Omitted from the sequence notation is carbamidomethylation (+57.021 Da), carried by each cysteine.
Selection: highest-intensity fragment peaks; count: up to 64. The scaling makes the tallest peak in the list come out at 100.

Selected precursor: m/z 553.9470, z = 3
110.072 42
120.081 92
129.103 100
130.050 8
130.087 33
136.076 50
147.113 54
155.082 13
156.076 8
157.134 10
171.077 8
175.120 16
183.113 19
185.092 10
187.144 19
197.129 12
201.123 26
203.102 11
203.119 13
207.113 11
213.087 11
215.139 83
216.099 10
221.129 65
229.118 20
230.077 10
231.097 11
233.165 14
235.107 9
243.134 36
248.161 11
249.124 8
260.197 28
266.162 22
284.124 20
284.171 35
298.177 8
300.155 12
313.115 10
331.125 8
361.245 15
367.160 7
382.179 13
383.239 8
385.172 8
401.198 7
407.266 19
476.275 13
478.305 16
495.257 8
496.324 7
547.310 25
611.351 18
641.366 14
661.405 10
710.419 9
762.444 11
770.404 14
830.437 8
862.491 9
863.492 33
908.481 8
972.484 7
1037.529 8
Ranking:
1. TFKPGETEEYAFLK (0.99)
Modifications: none
Elemental formula: C78H114N16O24
Bonds covered: 7 of 13
Precursor neutral mass: 1658.819 Da
Interpreted peaks: immonium F (120.081); y1-H2O (129.103); y1-NH3 (130.087); immonium Y (136.076); y1 (147.113); a2 (221.129); b2 (249.124); y2 (260.197); int PGE (284.124); int YAF (382.179); int PGET (385.172); y3 (407.266); y4 (478.305); int YAFL (495.257); y5 (641.366); y6 (770.404)

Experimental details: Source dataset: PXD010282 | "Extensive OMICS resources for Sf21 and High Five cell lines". Organisms in this study: Spodoptera frugiperda and Trichoplusia ni. Experimental condition: strain: Sf21; material: cells; extract: tryptic peptides, high pH reversed-phase prefractionated; method: MaxQuant Andromeda peak list, HCD FTMS. Proteolytic enzyme: trypsin. Fragment peaks have been charge-reduced to 1+ wherever their charge could be determined.